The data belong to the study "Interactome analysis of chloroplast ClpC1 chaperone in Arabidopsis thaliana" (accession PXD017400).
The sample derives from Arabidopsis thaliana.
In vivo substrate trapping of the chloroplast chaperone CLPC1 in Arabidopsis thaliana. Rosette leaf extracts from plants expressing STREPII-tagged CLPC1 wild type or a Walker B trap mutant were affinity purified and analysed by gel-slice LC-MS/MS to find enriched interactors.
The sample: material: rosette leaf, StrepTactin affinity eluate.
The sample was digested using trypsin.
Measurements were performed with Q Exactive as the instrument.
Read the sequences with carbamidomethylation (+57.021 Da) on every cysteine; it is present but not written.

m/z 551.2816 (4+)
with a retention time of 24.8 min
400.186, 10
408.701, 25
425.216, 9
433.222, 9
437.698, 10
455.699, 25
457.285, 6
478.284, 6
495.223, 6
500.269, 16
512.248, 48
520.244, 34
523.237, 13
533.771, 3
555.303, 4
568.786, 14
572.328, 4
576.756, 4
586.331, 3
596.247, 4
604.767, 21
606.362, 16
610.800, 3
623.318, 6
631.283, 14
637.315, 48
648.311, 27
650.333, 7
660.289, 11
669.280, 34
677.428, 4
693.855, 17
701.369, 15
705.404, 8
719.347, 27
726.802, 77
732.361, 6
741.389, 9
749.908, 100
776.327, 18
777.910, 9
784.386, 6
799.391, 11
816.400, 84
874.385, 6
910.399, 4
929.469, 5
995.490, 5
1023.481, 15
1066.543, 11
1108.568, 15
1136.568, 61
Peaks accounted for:
y8-17^2: 400.19
y8^2: 408.70
b10^3: 425.22
y4: 433.22
b7^2: 455.70
b8^2: 512.25
y5: 520.24
b4: 523.24
y10^2: 533.77
b9^2: 568.79
y6-17: 631.28
b10^2: 637.32
y6: 648.31
b11^2: 693.86
y7: 719.35
b13^2: 777.91
y8: 816.40
b7: 910.40
y9: 929.47
a8: 995.49
b8: 1023.48
y10: 1066.54
a9: 1108.57
b9: 1136.57
Top candidate: DRHNICNLIHLPAQSGNSR
Confidence: 99%
Modifications: only the fixed ones; Elemental formula: C90H148N34O29S; Monoisotopic mass: 2201.0872 Da; Error: +4.6 ppm; Cleavages seen: 10 of 18; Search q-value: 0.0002; Order not fixed by the main ion series: D1-N4, I5-N7, G16-R19